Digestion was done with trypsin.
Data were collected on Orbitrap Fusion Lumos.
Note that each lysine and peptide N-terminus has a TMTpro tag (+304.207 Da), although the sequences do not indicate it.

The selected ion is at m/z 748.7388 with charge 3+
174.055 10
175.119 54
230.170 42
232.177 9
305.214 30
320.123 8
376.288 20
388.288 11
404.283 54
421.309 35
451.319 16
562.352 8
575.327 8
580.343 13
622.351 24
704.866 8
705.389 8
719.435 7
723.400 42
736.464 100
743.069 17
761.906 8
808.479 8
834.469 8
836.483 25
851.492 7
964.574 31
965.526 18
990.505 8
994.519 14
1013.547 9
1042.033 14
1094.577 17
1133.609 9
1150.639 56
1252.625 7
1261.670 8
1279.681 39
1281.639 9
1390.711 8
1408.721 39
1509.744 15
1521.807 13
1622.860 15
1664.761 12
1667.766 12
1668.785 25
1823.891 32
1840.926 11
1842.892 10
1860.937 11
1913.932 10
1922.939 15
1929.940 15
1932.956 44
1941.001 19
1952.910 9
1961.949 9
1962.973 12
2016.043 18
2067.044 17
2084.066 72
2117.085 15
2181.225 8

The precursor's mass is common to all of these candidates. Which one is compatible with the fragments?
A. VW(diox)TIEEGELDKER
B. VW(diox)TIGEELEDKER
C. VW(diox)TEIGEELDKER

Pick A, VW(diox)TIEEGELDKER.

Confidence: very likely, 90%
Peak annotations:
y(1)+: 175.119
intact tag: 305.214
internal-W(diox)T: 320.123
a(1)+: 376.288
b(1)+: 404.283
internal-KE: 562.352
b(2)+: 622.351
y(9)++: 704.866
b(3)-H2O+: 705.389
y(3)-NH3+: 719.435
b(3)+: 723.400
y(3)+: 736.464
prec-NH3+++: 743.069
y(4)-NH3+: 834.469
b(4)+: 836.483
y(4)+: 851.492
y(5)+: 964.574
b(5)+: 965.526
b(6)+: 1094.577
y(7)-NH3+: 1133.609
y(7)+: 1150.639
y(8)-H2O+: 1261.670
y(8)+: 1279.681
y(9)-H2O+: 1390.711
y(9)+: 1408.721
y(10)+: 1521.807
y(11)+: 1622.860
y(12)-NH3+: 1823.891
y(12)+: 1840.926